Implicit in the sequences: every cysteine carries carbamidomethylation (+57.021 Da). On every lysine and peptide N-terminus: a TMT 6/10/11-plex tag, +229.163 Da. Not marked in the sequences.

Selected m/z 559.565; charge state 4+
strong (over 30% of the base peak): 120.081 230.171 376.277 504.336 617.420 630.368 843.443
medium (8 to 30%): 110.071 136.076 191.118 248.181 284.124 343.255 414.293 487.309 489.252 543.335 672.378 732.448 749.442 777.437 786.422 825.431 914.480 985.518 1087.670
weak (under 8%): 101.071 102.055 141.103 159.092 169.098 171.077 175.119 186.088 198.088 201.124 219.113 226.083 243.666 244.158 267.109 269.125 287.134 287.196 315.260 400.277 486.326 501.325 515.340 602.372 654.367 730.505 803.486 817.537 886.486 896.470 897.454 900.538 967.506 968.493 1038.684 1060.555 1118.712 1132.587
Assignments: y1 (376.277) | y2 (504.336) | y3 (617.420) | y4 (730.505) | y5 (817.537) | b1 (343.255) | b2 (414.293) | b3 (543.335) | b4 (672.378) | b5 (786.422) | b6 (843.443) | b7 (914.480) | b8 (985.518) | b9 (1132.587) | y2-18 (486.326) | y2-17 (487.309) | y2-17^2+ (244.158) | b4-18 (654.367) | b6-18 (825.431) | b7-18 (896.470) | b7-17 (897.454) | b8-18 (967.506) | b8-17 (968.493) | a1 (315.260) | a3 (515.340) | a7 (886.486) | internal AGG (186.088) | internal AF-28 (191.118) | internal SL (201.124) | internal AF (219.113) | internal AGGT (287.134) | immonium Q (101.071) | immonium E (102.055) | immonium F (120.081) | whole tag (230.171)
Assignment: IAEENGAAFAGGTSLIQK
Confidence in the match: confident
Close rivals: nothing close
Calculated monoisotopic mass: 2234.2312 Da | Share of listed intensity explained: 74% | Bond coverage: 14 of 17 | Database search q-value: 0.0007 | From protein: Large ribosomal subunit protein uL1m (MRPL1, Q9BYD6) | Protein positions: 169-186 | Order taken from the database: A10-T13

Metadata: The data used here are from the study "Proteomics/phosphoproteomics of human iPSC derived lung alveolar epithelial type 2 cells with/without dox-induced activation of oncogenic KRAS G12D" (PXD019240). Sample organism: Homo sapiens. Recorded for this sample: strain: iPSC line with NKX2-1 GFP and SFTPC tdTomato reporters; material: iPSC-derived alveolar epithelial type 2 cells; genotype: doxycycline-inducible KRAS G12D in AAVS1; extract: whole proteome; tmt mix: doxycycline vs vehicle. The digest was prepared with trypsin. For these measurements the instrument was Q Exactive HF-X. Fragment m/z values are singly charged equivalents where a charge could be assigned, and as recorded otherwise.